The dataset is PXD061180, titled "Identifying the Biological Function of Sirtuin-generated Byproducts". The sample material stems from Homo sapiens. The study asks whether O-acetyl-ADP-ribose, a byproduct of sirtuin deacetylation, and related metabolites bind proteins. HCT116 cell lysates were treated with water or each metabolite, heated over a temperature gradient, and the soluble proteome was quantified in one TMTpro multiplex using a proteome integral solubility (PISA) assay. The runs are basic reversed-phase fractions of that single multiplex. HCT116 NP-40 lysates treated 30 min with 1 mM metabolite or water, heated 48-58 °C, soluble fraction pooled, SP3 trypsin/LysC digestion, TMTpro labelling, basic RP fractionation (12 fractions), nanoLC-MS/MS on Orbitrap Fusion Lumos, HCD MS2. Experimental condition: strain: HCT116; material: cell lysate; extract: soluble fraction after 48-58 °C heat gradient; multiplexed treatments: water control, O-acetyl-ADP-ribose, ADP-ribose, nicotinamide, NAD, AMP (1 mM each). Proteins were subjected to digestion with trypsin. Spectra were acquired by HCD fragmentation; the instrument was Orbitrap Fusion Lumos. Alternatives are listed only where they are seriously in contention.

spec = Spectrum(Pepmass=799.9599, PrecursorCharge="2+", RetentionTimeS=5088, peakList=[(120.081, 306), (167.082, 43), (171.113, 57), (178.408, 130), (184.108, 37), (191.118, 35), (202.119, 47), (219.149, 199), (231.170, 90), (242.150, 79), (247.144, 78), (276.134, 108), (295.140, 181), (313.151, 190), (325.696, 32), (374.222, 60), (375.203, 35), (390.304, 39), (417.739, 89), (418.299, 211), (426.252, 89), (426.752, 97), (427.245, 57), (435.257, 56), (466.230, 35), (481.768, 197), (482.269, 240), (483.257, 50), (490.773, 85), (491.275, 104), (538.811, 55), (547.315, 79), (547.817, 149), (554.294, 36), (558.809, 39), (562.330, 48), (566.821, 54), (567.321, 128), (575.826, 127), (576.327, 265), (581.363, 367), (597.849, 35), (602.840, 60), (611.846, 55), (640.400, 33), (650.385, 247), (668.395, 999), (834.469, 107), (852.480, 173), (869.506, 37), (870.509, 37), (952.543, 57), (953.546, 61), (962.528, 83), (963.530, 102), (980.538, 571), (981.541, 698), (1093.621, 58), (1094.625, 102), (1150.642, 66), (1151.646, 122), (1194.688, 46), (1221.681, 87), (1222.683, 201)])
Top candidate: (tmtpro)-LYSPSQIGAFVL
Match probability: 99%
Elemental formula: C70[13C]7H120N14[15N]2O20
Calculated monoisotopic mass: 1597.9040 Da
Error: +0.8 ppm
Intensity explained: 62%
Bond coverage: 10 of 11
Protein match: Stress-70 protein, mitochondrial (HSPA9, P38646)
Location: 160-171
Order taken from the database: V11-L12
Identified fragments:
120.081,Imm-F
171.113,int IG
219.149,int FV-28
231.170,y2
242.150,int QI
247.144,int FV
276.134,int GAF
295.140,int PSQ-18
313.151,int PSQ
375.203,int GAFV
390.304,a1
418.299,b1
483.257,int PSQIG
554.294,int PSQIGA
581.363,b2
640.400,a3
650.385,b3-18
668.395,b3
834.469,y8
852.480,b5
952.543,a6
953.546,a6 M+1
962.528,b6-18
980.538,b6
981.541,b6 M+1
1093.621,b7
1150.642,b8
1221.681,b9